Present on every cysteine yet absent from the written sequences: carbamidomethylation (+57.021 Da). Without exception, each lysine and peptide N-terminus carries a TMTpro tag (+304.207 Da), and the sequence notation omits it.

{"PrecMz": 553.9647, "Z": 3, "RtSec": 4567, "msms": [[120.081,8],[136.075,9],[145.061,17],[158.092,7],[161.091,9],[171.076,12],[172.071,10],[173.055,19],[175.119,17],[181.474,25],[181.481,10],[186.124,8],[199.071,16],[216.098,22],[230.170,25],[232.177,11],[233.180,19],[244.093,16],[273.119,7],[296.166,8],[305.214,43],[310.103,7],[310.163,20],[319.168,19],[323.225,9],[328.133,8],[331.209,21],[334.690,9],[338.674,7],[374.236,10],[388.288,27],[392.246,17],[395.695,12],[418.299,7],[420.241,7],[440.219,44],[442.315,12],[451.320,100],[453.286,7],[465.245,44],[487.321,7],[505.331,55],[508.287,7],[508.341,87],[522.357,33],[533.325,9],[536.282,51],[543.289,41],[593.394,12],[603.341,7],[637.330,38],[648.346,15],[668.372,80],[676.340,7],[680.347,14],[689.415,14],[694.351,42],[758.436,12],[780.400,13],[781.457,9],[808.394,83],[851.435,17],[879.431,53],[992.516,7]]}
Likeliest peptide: CATGNALCGK - 0.99
PTMs: only the fixed ones; Formula: C56[13C]14H120N16[15N]4O21S2; Calculated mass: 1658.8729 Da; Precursor mass error: -0.4 ppm; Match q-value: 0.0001; Stretches of unproven order: none
Ion assignments: 451.320 y1, 508.341 y2, 668.372 y3, 334.690 y3^2+, 781.457 y4, 465.245 b1, 536.282 b2, 637.330 b3, 694.351 b4, 808.394 b5, 879.431 b6, 992.516 b7, 676.340 b4-H2O, 508.287 a2, 780.400 a5, 851.435 a6, 172.071 int GN, 273.119 int TGN, 305.214 whole tag

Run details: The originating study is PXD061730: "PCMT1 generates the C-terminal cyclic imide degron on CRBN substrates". The study covers Homo sapiens and Mus musculus. Recorded for this sample: run type: fraction series; material: hippocampus; tmt channels: wild type and Crbn knockout mice (4 each); fraction: 14. The proteins were cleaved with trypsin. Fragmentation was carried out by HCD, with Orbitrap Eclipse as the instrument.